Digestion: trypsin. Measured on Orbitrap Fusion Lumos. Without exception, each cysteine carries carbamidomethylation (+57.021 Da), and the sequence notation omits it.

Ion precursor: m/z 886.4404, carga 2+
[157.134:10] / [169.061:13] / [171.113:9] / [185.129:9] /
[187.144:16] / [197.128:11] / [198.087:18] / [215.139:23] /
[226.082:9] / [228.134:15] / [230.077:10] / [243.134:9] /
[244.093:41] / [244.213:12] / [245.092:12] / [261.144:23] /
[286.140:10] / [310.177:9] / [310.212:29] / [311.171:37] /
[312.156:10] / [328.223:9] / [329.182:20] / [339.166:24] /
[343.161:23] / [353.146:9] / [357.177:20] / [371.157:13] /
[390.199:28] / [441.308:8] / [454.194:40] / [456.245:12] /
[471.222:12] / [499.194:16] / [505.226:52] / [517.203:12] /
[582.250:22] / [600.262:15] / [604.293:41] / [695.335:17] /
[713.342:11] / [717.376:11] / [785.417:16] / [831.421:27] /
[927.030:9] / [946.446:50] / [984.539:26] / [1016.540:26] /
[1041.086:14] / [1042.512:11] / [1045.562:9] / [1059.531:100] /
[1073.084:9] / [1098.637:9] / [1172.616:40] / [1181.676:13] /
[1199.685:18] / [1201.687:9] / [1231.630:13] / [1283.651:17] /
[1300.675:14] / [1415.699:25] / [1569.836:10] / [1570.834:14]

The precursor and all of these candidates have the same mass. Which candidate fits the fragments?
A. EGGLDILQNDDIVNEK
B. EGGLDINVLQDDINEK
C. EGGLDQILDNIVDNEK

Candidate C: EGGLDQILDNIVDNEK. b and y ions matched to peaks: 7 for A, 5 for B and 14 for C.

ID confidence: 0.99
Annotation: 390.20 = y3; 505.23 = y4; 604.29 = y5; 717.38 = y6; 831.42 = y7; 946.45 = y8; 1059.53 = y9; 1172.62 = y10; 1300.68 = y11; 1415.70 = y12; 244.09 = b3; 357.18 = b4; 600.26 = b6; 713.34 = b7; 1042.51 = y9-NH3; 1283.65 = y11-NH3; 169.06 = b2-H2O; 226.08 = b3-H2O; 339.17 = b4-H2O; 454.19 = b5-H2O; 582.25 = b6-H2O; 695.34 = b7-H2O; 329.18 = a4; 171.11 = int GL; 228.13 = int NI; 230.08 = int DN; 286.14 = int GLD; 343.16 = int LDN; 456.25 = int ILDN